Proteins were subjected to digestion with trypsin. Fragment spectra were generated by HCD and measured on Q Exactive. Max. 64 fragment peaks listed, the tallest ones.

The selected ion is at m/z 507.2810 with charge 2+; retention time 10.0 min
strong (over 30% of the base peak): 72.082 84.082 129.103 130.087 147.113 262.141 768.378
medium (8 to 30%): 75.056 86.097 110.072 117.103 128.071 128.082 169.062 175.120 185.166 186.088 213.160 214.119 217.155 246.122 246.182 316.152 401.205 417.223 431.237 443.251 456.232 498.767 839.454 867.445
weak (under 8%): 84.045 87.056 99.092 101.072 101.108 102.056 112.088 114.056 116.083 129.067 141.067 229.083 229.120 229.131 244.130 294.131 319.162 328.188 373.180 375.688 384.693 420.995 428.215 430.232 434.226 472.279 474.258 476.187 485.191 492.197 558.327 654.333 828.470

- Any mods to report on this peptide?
  No, there is none to report.

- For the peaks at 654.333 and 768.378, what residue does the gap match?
  They sit 114.045 apart, and that matches asparagine (N) (residue mass 114.043).

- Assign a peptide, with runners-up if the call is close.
  GQNRPTNVK (confident)

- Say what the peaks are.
  y1 (147.113); imm V (72.082); y1-H2O (129.103); imm K-NH3 (84.082); y1-NH3 (130.087); b7 (768.378); b2 (186.088); a8 (839.454); y2 (246.182); b8 (867.445); b4 (456.232); precursor-NH3 2+ (498.767); b2-NH3 (169.062); b7-H2O 2+ (375.688); b8 2+ (434.226); imm Q-NH3 (84.045); b6 (654.333); imm R-NH3 (112.088); y5 (558.327); b7 2+ (384.693); y7 (828.470); imm N (87.056); imm Q (101.072); imm K (101.108)

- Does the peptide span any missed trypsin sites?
  None present.

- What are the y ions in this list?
  y1, y2, y5 and y7.

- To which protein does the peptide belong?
  Protein LSM14 homolog B (LSM14B, Q9BX40), residues 235 to 243.